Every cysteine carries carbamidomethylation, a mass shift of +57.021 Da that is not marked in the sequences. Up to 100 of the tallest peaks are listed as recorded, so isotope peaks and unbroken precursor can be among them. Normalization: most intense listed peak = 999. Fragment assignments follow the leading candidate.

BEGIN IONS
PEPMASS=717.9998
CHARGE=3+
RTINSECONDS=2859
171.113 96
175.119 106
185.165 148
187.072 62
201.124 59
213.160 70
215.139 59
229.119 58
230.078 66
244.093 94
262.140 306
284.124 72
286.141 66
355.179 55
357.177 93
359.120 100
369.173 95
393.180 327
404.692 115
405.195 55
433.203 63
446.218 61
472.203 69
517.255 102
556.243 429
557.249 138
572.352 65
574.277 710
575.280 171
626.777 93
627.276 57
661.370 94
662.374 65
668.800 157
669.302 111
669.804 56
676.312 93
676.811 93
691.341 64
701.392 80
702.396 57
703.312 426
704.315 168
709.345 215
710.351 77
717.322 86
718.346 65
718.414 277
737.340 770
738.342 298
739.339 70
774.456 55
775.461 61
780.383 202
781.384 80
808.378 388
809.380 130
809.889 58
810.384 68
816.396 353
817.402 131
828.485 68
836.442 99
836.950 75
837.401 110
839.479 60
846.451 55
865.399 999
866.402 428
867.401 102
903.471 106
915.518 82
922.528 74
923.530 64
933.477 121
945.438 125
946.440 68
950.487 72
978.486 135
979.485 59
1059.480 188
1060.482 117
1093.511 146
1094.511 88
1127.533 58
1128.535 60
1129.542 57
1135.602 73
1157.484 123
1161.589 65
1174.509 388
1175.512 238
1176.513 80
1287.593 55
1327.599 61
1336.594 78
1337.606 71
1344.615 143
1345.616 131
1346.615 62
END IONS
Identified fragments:
  262.140 y2 +DK
  393.180 y3 +M
  556.243 y4 +Y
  703.312 y5 +F
  816.396 y6 +L
  945.438 y7 +E
  1059.480 y8 +N
  1174.509 y9 +D
  1287.593 y10 +L
  1344.615 y11 +G
  446.218 b4
  517.255 b5 +A
  574.277 b6 +G
  737.340 b7 +Y
  369.173 b7(2+)
  808.378 b8 +A
  404.692 b8(2+)
  865.399 b9 +G
  433.203 b9(2+)
  978.486 b10 +L
  1093.511 b11 +D
  1336.594 b13 +NE
  668.800 b13(2+)
  1157.484 y9-17
  1327.599 y11-17
  709.345 a7
  780.383 a8
  837.401 a9
  950.487 a10
  171.113 internal GL
  201.124 internal LD-28
  229.119 internal LD
  230.078 internal DN
  244.093 internal NE
  286.141 internal GLD
  357.177 internal NEL
  359.120 internal DNE
  472.203 internal LDNE
  405.195 b8(2+) 13C
  557.249 y4 13C
  575.280 b6 13C
  669.302 b13(2+) 13C
  669.804 b13(2+) 13C2
  704.315 y5 13C
  710.351 a7 13C
  738.342 b7 13C
  739.339 b7 13C2
  781.384 a8 13C
  809.380 b8 13C
  810.384 b8 13C2
  817.402 y6 13C
  866.402 b9 13C
  867.401 b9 13C2
  946.440 y7 13C
  979.485 b10 13C
  1060.482 y8 13C
  1094.511 b11 13C
  1175.512 y9 13C
  1176.513 y9 13C2
  1337.606 b13 13C
  1345.616 y11 13C
  1346.615 y11 13C2
Peptide: RSMAAGYAGLDNELFYMDK (0.99)
Backbone bonds with an ion: 14 of 18

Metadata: In terms of species, the sample is from Cupriavidus necator H16. Sample details: strain: H16 (DSM 428); genome: GCA_000009285.2; material: whole cells; setting: chemostat steady state; medium: minimal medium, ammonium limitation (fructose carbon source); dilution rate: 0.25 per hour. Protease for the digest: trypsin. Run on Q Exactive HF, fragmented with HCD.